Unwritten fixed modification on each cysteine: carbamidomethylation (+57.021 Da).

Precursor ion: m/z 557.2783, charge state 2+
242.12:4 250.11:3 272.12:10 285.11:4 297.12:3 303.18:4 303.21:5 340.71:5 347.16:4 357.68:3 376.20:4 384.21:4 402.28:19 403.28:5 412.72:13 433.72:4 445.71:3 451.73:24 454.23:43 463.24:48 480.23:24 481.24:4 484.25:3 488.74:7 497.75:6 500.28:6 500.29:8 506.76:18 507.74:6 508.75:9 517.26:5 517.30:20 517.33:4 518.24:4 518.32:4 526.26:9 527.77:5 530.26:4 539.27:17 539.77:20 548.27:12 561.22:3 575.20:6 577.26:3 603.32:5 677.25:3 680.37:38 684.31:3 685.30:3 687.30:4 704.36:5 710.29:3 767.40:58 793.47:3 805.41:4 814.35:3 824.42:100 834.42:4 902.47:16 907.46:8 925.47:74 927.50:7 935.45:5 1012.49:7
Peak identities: b3-H2O at 272.12, y2 at 303.21, b4 at 347.16, y6++ at 384.21, y3 at 402.28, y7++ at 412.72, y8-H2O++ at 454.23, y8++ at 463.24, y9-H2O++ at 497.75, y4-NH3 at 500.28, y9++ at 506.76, y4 at 517.30, prec-H2O++ at 548.27, y5 at 680.37, y6 at 767.40, y7 at 824.42, y8-H2O at 907.46, y8 at 925.47, y9 at 1012.49
Possible identities:
1. TSTGSYDVKR (prob. 99%)
Monoisotopic mass: 1112.5462 Da | Precursor error: -3.7 ppm | Bond coverage: 8 of 9 | Neutral mass: 1112.542 Da

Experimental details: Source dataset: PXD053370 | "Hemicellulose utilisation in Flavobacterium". The sample derives from Flavobacterium sp. F52. Recorded for this sample: strain: DSM2064 (UW101); material: whole cells; medium: minimal A medium with xyloglucan. Digested with trypsin. The measurements were made on Orbitrap Fusion.